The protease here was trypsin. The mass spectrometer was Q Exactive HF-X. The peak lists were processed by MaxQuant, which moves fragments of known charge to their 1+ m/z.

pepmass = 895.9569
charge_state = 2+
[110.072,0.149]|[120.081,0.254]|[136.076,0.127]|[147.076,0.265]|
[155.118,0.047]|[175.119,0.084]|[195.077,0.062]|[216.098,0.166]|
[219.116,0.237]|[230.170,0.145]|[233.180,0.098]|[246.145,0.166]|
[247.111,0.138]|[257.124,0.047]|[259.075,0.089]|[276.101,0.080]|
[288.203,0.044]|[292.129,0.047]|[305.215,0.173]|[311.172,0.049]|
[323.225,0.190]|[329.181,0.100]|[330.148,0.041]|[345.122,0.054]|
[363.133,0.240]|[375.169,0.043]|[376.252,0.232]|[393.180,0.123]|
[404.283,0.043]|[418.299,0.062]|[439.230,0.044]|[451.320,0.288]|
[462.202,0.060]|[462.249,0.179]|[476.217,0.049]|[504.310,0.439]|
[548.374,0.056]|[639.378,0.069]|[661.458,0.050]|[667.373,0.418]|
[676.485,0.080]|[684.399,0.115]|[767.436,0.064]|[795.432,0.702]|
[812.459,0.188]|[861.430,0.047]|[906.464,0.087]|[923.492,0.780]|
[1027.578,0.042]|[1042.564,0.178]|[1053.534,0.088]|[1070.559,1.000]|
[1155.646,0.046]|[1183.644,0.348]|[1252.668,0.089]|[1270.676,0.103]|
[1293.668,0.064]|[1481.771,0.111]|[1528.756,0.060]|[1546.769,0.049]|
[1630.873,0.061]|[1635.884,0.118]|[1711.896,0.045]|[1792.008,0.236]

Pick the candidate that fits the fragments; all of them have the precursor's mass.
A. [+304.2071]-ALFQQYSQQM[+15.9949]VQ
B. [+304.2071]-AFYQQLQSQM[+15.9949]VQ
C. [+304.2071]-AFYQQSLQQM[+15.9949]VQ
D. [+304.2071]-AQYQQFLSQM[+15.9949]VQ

[+304.2071]-AQYQQFLSQM[+15.9949]VQ, choice D.

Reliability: 99%
What each peak is:
  147.076 y1
  246.145 y2
  393.180 y3
  376.252 b1
  504.310 b2
  667.373 b3
  795.432 b4
  923.492 b5
  1070.559 b6
  1183.644 b7
  1270.676 b8
  329.181 y3-CH4SO
  375.169 y3-H2O
  906.464 b5-NH3
  1053.534 b6-NH3
  1252.668 b8-H2O
  1481.771 b10-CH4SO
  1528.756 b10-NH3
  639.378 a3
  767.436 a4
  1042.564 a6
  1155.646 a7
  216.098 SQ internal
  219.116 M[+15.9949]V-CO internal
  247.111 M[+15.9949]V internal
  257.124 QQ internal
  276.101 QM[+15.9949] internal
  292.129 QY internal
  345.122 SQM[+15.9949]-H2O internal
  363.133 SQM[+15.9949] internal
  462.202 SQM[+15.9949]V internal
  476.217 LSQM[+15.9949] internal
  120.081 immonium F
  136.076 immonium Y
  305.215 whole tag